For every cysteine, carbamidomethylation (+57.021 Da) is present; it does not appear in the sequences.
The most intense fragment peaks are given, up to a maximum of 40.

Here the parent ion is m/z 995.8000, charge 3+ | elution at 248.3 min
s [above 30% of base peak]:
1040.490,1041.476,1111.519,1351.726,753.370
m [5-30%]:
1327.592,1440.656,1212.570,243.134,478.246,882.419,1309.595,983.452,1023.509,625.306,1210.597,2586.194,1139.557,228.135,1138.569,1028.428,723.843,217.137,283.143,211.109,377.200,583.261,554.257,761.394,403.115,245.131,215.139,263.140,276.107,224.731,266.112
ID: QVEVDAQQCMLEILDTAGTEQFTAMR as its M+1 isotope (very likely, 90%)
Theoretical neutral mass: 2983.3725 Da; Cleavages seen: 12 of 25; Neutral mass: 2984.378 Da (M+1 peak); Order taken from the database: Q1-V2, E3-I13, A24-R26
Peak identities:
211.11	b2-NH3
215.14	int(LE-CO)
217.14	int(ML-CO)
228.14	b2
243.13	int(LE)
245.13	int(ML)
377.20	y3
478.25	y4
625.31	y5
753.37	y6
882.42	y7
983.45	y8
1040.49	y9
1111.52	y10
1212.57	y11
1309.60	y12-H2O
1327.59	y12
1440.66	y13

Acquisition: The origin of the sample is Homo sapiens. Sample conditions: material: colon mucosa biopsy (sigmoid); clinical group: ulcerative colitis (non-inflamed tissue); method: nanoLC C18, Q Exactive Plus, positive DDA, label-free. The digesting enzyme was trypsin. Tandem mass spectra were obtained by HCD.